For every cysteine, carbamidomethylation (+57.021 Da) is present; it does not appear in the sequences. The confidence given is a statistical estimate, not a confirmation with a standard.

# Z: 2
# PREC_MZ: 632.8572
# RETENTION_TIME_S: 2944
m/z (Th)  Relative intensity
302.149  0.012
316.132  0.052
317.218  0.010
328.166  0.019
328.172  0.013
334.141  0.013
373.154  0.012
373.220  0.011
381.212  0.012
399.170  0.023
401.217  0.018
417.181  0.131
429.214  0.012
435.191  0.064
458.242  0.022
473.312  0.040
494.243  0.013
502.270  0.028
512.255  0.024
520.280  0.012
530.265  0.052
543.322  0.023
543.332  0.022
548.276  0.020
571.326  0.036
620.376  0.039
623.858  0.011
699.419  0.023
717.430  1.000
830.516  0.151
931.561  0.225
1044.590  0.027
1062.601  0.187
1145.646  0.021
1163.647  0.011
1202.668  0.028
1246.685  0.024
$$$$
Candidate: TTMTIPFGVGLK, probability 99%
Elemental formula: C58H97N13O16S
Monoisotopic mass: 1263.6897 Da
Precursor mass error: +8.0 ppm
Explained intensity: 88%
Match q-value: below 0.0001
Peak annotations:
internal-PFG: 302.149
b3-18: 316.132
y3: 317.218
b3: 334.141
internal-PFGV: 401.217
b4-18: 417.181
b4: 435.191
internal-PFGVG: 458.242
y5: 473.312
a5: 520.280
b5-18: 530.265
b5: 548.276
internal-PFGVGL: 571.326
y6: 620.376
y7: 717.430
y8: 830.516
y9: 931.561
y10-18: 1044.590
y10: 1062.601
y11-18: 1145.646
y11: 1163.647

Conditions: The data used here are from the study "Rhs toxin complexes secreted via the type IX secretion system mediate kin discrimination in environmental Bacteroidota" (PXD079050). The sample originates from Chryseobacterium nematophagum. Digestion of the proteins employed trypsin. The instrument used was timsTOF HT.